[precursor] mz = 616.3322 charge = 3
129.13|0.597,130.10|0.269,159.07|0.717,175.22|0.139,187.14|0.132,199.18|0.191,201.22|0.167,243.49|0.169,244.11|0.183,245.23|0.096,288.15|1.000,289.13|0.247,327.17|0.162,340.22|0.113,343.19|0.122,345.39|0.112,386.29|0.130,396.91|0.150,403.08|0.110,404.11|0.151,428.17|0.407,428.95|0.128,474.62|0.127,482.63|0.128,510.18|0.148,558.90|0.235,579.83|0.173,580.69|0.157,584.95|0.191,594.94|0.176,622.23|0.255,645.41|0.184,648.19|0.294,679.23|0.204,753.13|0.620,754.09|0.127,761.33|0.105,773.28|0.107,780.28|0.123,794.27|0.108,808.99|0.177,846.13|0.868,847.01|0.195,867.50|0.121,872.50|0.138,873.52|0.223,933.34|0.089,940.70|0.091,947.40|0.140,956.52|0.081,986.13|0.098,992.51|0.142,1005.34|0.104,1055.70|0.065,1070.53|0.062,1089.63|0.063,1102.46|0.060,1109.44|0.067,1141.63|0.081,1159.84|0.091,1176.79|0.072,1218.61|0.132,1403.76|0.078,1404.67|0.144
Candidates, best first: {"GVWFDRTLGGLEIDLR": "near certain"}
PTMs: none; Molecular formula: C84H131N23O24; Theoretical neutral mass: 1845.9737 Da; Error: +0.6 ppm; Observed mass: 1845.975 Da; Order not fixed by the main ion series: G1-V2, T7-L8, E12-I13
Labelled peaks:
  175.22 y1
  288.15 y2
  403.08 y3
  645.41 y5
  872.50 y8
  622.23 y11²⁺
  679.23 y12²⁺
  753.13 y13²⁺
  846.13 y14²⁺
  343.19 b3
  761.33 b6
  1089.63 b10
  780.28 b14²⁺
  386.29 y3-NH3
  129.13 a2
  428.17 y8-H2O²⁺ or y8-NH3²⁺
  159.07 imm. W

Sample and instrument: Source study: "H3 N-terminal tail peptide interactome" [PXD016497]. Taxonomy: Xenopus laevis. The peptides result from digestion with trypsin. Instrument = Orbitrap Fusion; fragmentation = HCD. Fragment m/z values are accurate only to about 0.5.